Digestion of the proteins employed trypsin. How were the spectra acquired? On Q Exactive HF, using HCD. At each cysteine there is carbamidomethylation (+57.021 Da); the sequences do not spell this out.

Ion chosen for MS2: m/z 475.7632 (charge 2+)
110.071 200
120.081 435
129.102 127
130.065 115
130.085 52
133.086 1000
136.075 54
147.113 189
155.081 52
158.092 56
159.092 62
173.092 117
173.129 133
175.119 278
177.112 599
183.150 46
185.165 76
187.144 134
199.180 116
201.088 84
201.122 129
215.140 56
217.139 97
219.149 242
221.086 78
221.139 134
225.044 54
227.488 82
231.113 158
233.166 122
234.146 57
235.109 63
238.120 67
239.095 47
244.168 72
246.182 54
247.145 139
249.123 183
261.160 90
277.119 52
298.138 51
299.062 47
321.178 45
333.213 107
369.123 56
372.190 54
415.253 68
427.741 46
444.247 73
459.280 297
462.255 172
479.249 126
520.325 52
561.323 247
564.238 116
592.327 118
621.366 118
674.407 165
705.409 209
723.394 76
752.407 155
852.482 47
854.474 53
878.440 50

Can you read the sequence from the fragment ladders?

The neutral mass calculated from the precursor m/z 475.7632 and charge 2+ is 949.512 Da.

The y series goes from the C-terminus, and its starting value is water plus a proton (19.018):
y1 147.113: +128.095 = K
y2 246.182: +99.069 = V
y3 333.213: +87.031 = S
y4 462.255: +129.042 = E
y5 561.323: +99.068 = V
y6 674.407: +113.084 = L/I
Beyond the last y ion, up to the whole peptide (MH+): 276.11 = a gap (could be E + F, in either order)

Reading, N- to C-terminus: [gap 276.11]LVESVK (unresolved stretches are given as masses). Any L could be I.

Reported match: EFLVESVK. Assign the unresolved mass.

The gap of 276.11 is EF, calculated 276.111.
Peptide mass: 949.512 Da (calculated).

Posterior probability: 99%
Peaks accounted for:
- F immonium, 120.081
- y5, 561.323
- y1, 147.113
- a2, 249.123
- y4, 462.255
- y6, 674.407
- y1-H2O, 129.102
- y3, 333.213
- y4-H2O, 444.247
- y2, 246.182
- b3-H2O, 372.190
- y1-NH3, 130.085
- b2, 277.119